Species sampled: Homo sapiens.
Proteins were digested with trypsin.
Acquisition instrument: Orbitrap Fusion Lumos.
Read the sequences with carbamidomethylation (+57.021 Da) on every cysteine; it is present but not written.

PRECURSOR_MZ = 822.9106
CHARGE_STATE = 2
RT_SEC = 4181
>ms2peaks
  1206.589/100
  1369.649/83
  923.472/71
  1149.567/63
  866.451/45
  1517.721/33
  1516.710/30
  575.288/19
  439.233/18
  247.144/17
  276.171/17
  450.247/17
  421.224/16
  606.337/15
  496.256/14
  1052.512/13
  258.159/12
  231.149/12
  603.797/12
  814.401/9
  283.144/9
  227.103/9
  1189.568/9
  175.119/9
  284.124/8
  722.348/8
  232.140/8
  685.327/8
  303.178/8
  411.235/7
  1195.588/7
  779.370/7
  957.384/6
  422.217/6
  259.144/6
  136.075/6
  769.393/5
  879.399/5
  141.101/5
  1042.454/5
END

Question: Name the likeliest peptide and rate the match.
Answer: KFYGPEGPYGVFAGR
Conf.: 99%

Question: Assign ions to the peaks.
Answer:
  175.119 y1
  232.140 y2
  303.178 y3
  450.247 y4
  606.337 y6
  769.393 y7
  866.451 y8
  923.472 y9
  1052.512 y10
  1149.567 y11
  575.288 y11++
  1206.589 y12
  603.797 y12++
  1369.649 y13
  685.327 y13++
  1516.710 y14
  276.171 b2
  439.233 b3
  496.256 b4
  722.348 b6
  779.370 b7
  1195.588 b11
  1189.568 y12-NH3
  258.159 b2-H2O
  259.144 b2-NH3
  421.224 b3-H2O
  411.235 a3
  814.401 parent-NH3++
  227.103 int. PE
  247.144 int. VF
  284.124 int. GPE
  136.075 Imm-Y
  1517.721 y14 isotope